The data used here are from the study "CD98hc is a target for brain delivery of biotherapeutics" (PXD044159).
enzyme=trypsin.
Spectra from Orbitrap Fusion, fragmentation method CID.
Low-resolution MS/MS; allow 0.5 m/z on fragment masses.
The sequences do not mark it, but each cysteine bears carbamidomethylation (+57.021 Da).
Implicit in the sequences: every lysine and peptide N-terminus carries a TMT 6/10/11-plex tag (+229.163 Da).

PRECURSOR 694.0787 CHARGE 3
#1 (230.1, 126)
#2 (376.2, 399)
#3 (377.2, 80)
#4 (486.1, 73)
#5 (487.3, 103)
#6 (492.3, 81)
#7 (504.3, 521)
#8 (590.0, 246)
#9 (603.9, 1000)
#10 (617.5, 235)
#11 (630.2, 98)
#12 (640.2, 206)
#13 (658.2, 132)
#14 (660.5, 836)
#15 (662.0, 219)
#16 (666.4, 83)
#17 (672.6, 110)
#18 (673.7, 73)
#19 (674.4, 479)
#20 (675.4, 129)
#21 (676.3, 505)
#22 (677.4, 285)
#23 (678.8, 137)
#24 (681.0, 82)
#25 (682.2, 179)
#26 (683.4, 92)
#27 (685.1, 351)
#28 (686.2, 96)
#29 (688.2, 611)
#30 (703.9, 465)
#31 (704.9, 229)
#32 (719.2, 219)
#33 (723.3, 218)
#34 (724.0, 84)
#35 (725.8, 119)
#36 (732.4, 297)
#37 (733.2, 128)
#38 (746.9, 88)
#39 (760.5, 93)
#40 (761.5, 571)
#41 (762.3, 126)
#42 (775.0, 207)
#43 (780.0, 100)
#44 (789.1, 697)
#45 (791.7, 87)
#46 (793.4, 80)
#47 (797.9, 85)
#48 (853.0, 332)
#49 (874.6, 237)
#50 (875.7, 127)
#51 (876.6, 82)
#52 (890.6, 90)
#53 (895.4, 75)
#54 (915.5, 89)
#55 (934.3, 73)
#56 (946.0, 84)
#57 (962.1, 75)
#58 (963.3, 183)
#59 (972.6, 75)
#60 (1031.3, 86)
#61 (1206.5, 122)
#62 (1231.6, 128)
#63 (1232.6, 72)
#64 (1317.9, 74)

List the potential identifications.
RLESLSYQLSGLQK
Estimated probability: 99%

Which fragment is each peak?
| m/z | ion |
|---|---|
| 376.2 | y1 |
| 504.3 | y2 |
| 617.5 | y3 |
| 674.4 | y4 |
| 761.5 | y5 |
| 874.6 | y6 |
| 791.7 | y12++ |
| 915.5 | b6 |
| 1206.5 | b8 |
| 603.9 | b8++ |
| 660.5 | b9++ |
| 703.9 | b10++ |
| 732.4 | b11++ |
| 789.1 | b12++ |
| 853.0 | b13++ |
| 487.3 | y2-NH3 |
| 780.0 | b12-H2O++ |
| 688.2 | prec-H2O+++ |
| 377.2 | y1 iso1 |
| 675.4 | y4 iso1 |
| 762.3 | y5 iso1 |
| 875.7 | y6 iso1 |

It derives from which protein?
Lamin-B2 (LMNB2, Q03252), residues 313 to 326.

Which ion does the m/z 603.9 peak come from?
You are looking at b8++ at m/z 603.9, which corresponds to the first 8 residues (RLESLSYQ), charge 2+.

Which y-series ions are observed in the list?
y1, y2, y3, y4, y5, y6 and y12.